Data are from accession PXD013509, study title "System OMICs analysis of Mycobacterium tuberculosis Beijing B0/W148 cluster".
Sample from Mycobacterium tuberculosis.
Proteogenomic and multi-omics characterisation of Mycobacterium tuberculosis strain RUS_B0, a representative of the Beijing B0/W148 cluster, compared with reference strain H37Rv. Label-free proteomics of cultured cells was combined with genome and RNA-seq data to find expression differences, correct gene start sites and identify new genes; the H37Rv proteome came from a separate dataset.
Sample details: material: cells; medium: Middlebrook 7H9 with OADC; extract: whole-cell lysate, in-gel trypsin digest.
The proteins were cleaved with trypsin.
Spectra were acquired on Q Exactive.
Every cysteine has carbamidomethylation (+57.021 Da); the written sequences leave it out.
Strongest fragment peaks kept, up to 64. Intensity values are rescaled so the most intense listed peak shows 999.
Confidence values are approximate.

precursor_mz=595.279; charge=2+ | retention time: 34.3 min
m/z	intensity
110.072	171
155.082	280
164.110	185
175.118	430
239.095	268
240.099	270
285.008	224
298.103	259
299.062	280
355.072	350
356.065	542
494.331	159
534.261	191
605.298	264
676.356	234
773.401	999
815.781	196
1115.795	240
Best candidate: EADTPAAMLDR
How sure: 99%
Intensity explained: 43%
Bond coverage: 5 of 10
From protein: Gamma-glutamyl phosphate reductase (proA, P9WHV1)
Order taken from the database: E1-T4, M8-D10
Peak assignments:
773.401,y7
175.118,y1
605.298,y5
298.103,b3-H2O
676.356,y6
534.261,y4